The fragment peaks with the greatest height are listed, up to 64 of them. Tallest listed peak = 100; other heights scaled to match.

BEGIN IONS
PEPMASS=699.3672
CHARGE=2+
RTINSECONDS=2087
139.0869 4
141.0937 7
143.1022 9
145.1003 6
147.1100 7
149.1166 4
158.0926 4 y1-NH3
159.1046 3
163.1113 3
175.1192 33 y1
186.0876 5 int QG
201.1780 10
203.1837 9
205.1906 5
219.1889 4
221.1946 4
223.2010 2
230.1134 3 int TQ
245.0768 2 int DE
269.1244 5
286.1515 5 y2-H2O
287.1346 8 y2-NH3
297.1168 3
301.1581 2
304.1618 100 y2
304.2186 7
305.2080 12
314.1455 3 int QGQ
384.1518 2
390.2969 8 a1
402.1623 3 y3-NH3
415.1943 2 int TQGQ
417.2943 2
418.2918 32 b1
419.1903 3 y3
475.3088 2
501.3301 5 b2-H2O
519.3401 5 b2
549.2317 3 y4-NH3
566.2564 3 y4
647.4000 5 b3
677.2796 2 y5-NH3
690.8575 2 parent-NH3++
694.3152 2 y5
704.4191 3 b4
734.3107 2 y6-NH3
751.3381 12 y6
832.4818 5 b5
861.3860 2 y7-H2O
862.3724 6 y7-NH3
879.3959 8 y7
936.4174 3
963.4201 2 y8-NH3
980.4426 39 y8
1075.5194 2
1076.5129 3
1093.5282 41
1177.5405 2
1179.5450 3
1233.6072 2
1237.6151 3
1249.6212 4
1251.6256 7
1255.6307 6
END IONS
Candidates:
- [+304.2054]-ITQGQFDER (almost certain, 99%)
PTMs: an iTRAQ 8-plex tag on the N-terminus; Intensity explained: 62%; Precursor neutral mass: 1396.720 Da; Stretches of unproven order: none

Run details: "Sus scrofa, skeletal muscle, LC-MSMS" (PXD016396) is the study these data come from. The sample material stems from Sus scrofa domesticus. Sample conditions: run type: fraction series; strain: Duroc x Landrace x Large White crossbred; material: longissimus dorsi skeletal muscle; multiplexed diets: control (1.31% lysine), lysine deficiency (0.83% lysine), lysine rescue, pooled reference; fraction: 8. Proteins were cut into peptides with trypsin. The spectra come from Orbitrap Fusion, and fragmentation was by HCD.